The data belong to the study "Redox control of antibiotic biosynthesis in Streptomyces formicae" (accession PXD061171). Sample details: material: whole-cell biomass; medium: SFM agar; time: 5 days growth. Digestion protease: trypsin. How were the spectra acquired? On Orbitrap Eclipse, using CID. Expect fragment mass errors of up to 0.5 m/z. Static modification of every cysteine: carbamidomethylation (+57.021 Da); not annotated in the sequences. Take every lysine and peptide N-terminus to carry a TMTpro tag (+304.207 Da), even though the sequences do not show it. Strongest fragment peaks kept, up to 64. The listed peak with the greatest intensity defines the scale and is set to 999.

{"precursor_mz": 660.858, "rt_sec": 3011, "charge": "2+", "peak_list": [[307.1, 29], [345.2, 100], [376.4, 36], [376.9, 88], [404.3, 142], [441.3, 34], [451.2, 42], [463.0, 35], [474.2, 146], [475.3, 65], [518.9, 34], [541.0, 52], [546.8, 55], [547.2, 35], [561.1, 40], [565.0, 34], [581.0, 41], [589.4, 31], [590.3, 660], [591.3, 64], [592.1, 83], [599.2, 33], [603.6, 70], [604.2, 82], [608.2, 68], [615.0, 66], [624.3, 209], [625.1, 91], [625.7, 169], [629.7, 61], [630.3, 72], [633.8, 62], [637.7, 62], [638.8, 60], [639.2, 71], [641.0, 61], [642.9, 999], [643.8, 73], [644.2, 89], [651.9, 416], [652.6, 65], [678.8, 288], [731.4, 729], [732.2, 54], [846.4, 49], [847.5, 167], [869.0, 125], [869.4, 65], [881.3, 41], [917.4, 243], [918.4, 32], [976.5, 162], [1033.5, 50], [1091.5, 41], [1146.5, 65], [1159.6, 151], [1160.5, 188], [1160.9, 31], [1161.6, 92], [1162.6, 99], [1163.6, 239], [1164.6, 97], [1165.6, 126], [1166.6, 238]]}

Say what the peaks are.
345.2 is y3, 474.2 is y4, 731.4 is y7, 846.4 is y8, 917.4 is y9, 404.3 is b1, 475.3 is b2, 590.3 is b3, 847.5 is b6, 976.5 is b7, 1033.5 is b8, 1146.5 is b9, 376.4 is a1, 651.9 is parent-18^2+, 591.3 is b3 M+1, 732.2 is y7 M+1, 918.4 is y9 M+1

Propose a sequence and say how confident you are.
VADAGEEGLR
Est. probability: 99%

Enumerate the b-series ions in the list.
b1, b2, b3, b6, b7, b8 and b9.

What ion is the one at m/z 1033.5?
The peak at m/z 1033.5 belongs to b8, i.e. the first 8 residues (VADAGEEG), charge 1+.

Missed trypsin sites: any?
No.